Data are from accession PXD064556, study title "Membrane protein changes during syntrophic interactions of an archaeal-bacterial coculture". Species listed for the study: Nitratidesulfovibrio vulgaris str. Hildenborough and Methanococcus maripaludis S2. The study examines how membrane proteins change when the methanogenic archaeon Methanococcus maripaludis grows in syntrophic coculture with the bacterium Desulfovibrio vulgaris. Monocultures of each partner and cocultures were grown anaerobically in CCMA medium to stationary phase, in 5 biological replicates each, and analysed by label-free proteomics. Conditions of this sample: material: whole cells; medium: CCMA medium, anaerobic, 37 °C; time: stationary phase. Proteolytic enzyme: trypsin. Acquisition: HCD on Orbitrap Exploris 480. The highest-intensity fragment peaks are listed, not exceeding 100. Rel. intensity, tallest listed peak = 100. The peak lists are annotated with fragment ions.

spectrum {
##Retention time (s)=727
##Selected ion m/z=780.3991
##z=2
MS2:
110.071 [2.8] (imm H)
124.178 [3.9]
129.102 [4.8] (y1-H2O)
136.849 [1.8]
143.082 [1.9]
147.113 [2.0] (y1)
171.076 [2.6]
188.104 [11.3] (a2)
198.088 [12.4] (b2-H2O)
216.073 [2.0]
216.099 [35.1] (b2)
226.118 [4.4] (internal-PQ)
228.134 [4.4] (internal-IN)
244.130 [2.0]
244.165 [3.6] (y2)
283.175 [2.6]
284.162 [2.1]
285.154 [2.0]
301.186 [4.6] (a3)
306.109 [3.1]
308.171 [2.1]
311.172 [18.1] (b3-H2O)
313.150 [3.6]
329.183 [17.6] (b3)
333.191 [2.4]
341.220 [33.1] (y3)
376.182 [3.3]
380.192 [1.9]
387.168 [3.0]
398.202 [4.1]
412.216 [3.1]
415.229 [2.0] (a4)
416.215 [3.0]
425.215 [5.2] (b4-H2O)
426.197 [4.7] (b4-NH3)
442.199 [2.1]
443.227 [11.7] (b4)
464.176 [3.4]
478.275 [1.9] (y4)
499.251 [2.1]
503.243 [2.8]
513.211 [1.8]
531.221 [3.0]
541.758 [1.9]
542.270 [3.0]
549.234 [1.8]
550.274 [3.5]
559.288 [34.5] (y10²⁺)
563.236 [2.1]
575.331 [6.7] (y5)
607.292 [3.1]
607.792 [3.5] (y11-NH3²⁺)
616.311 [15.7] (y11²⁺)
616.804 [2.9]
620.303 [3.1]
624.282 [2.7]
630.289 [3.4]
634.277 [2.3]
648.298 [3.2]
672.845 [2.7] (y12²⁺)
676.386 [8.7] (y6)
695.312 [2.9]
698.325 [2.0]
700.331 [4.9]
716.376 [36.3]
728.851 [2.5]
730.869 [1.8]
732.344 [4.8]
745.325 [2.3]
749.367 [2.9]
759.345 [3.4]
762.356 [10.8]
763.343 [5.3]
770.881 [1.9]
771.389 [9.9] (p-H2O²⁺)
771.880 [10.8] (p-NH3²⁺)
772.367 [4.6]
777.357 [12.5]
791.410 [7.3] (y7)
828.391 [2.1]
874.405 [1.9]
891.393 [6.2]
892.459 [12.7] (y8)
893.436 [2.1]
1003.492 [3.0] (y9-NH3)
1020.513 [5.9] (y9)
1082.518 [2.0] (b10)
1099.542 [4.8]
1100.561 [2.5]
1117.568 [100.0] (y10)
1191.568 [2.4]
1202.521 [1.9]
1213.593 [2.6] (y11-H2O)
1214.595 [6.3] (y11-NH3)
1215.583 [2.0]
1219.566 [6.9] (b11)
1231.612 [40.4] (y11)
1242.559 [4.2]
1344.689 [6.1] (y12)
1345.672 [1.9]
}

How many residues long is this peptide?
A total of 14 residues.

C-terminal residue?
Residue: lysine (K).

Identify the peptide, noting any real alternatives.
NTINPQTDTPHPPK
How sure: 0.99
Alternative assignments: n/a